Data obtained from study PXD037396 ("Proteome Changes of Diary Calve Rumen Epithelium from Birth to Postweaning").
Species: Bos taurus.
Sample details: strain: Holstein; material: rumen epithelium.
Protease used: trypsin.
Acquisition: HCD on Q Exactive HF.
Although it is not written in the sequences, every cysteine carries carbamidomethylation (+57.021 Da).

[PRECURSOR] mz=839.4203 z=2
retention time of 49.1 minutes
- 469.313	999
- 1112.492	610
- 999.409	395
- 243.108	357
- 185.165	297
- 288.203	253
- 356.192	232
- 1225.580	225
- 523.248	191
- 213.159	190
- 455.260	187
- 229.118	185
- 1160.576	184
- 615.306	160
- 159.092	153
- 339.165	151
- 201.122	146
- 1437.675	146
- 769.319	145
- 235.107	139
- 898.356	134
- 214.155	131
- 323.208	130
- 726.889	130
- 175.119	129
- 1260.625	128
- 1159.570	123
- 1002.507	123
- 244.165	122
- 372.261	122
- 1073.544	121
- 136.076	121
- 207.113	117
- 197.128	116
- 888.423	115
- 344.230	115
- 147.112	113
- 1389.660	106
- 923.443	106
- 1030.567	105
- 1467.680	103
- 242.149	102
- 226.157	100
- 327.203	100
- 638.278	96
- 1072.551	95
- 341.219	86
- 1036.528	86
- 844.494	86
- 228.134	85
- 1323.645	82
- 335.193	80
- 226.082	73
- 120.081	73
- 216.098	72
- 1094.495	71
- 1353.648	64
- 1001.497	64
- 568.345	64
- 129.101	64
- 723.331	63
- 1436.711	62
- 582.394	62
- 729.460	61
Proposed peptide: QLNYSALCLPDDIR (confidence 98%)
Mods: only the fixed ones
Elemental formula: C72H116N20O24S
Precursor mass error: +4.1 ppm
Share of listed intensity explained: 19%
Observed mass: 1676.826 Da
Residues whose order the peaks leave open: Q1-L2, C8-L9
Peak identities: 136.076 immonium Y | 175.119 y1 | 214.155 a2 | 242.149 b2 | 288.203 y2 | 339.165 b3-NH3 | 356.192 b3 | 615.306 y5 | 888.423 y7 | 1001.497 y8 | 1072.551 y9 | 1159.570 y10 | 1160.576 b10